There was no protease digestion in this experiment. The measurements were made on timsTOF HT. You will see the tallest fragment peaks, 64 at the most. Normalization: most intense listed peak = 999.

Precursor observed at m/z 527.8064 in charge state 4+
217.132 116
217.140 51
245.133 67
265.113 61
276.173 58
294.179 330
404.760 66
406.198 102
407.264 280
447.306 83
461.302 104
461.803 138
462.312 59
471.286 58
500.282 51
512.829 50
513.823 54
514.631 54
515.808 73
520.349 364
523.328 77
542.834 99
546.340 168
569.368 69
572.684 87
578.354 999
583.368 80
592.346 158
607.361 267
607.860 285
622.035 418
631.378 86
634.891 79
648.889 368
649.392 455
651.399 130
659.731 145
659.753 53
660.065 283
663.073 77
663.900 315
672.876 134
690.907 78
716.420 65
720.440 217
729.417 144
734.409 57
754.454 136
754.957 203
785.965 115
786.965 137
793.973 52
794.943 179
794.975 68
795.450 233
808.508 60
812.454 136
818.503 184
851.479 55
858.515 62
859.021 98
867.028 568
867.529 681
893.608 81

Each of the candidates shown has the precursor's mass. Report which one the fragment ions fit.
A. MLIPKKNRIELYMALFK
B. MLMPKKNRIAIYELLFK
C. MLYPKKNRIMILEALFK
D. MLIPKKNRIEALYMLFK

The answer is B. How many b and y ions match? 7 for A, 18 for B, 7 for C and 8 for D.

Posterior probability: 0.99
Fragment ions: 217.140 = a2, 245.133 = b2, 276.173 = y2-H2O, 294.179 = y2, 406.198 = internal IYE, 407.264 = y3, 500.282 = b8^2+, 520.349 = y4, 578.354 = y14^3+, 592.346 = b10^2+, 622.035 = y15^3+, 631.378 = y5-H2O, 648.889 = b11^2+, 649.392 = y5, 659.731 = y16^3+, 660.065 = y16^3+ M+1, 729.417 = b6, 754.454 = y12^2+, 754.957 = y12^2+ M+1, 794.943 = b13^2+, 795.450 = b13^2+ M+1, 812.454 = y6, 818.503 = y13^2+, 851.479 = b14^2+, 858.515 = y14-NH3^2+, 859.021 = y14-NH3^2+ M+1, 867.028 = y14^2+, 867.529 = y14^2+ M+1